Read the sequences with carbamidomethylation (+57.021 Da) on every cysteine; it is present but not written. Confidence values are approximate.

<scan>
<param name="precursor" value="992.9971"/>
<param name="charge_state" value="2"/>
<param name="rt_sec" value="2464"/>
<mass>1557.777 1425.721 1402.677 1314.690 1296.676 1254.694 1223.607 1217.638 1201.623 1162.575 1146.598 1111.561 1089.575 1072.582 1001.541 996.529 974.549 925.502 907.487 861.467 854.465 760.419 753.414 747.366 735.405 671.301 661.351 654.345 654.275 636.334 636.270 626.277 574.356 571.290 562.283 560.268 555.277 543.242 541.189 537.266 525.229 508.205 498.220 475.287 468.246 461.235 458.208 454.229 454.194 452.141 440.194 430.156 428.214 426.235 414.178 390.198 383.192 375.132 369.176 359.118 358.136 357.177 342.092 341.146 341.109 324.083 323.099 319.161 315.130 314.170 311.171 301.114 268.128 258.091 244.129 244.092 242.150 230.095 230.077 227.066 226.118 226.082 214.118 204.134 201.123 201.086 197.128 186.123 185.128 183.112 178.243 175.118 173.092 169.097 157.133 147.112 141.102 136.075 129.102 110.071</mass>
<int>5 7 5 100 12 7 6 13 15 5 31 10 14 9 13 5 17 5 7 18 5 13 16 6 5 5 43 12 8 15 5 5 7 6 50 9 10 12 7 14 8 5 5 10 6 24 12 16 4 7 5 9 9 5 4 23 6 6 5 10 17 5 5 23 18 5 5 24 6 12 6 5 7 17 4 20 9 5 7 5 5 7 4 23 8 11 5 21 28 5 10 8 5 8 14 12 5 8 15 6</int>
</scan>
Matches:
1) LAENDQPAGDLTVVTAADGK, probability 0.99
Modifications: none | Formula: C83H137N23O33 | Calculated mass: 1983.9749 Da | Cleavages seen: 18 of 19 | Protein match: Lipocalin-like domain-containing protein (CUB97_06975, A0A2M8M9W2) | Species: Prevotella intermedia | Order taken from the database: L1-A2
Interpreted peaks:
y1-H2O	129.102
int(PA-CO)	141.102
y1	147.112
a2	157.133
int(PA)	169.097
int(TA)	173.092
int(TV-H2O)	183.112
b2	185.128
y2-H2O	186.123
int(AE)	201.086
int(TV)	201.123
y2	204.134
int(EN-H2O)	226.082
int(QP)	226.118
int(ND)	230.077
int(EN)	244.092
int(TAA)	244.129
b3	314.170
int(AEN)	315.130
y3	319.161
int(END-H2O)	341.109
int(DQP)	341.146
int(AGDL)	357.177
int(NDQ)	358.136
int(END)	359.118
y4	390.198
b4	428.214
int(AEND)	430.156
int(PAGDL)	454.229
y5	461.235
b5-H2O	525.229
b5	543.242
int(PAGDLT)	555.277
y6	562.283
b6-NH3	654.275
y7	661.351
b6	671.301
y8	760.419
y9	861.467
y10	974.549
y11	1089.575
y12	1146.598
y13	1217.638
y14-H2O	1296.676
y14	1314.690
y15-NH3	1425.721
y16	1557.777

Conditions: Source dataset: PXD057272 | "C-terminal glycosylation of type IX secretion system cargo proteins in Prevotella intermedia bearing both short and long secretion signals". The biological source of the sample is Prevotella intermedia ATCC 25611 = DSM 20706. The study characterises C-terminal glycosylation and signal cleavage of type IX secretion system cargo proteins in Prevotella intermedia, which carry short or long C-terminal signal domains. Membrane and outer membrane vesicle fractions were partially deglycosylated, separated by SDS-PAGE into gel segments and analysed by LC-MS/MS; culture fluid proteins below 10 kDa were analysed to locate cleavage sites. Experimental condition: strain: ATCC 25611; medium: brain-heart infusion and tryptic soy broth with hemin, vitamin K and cysteine; time: 24 h growth. The sample was digested using trypsin. The measurements were made on Orbitrap Fusion Lumos.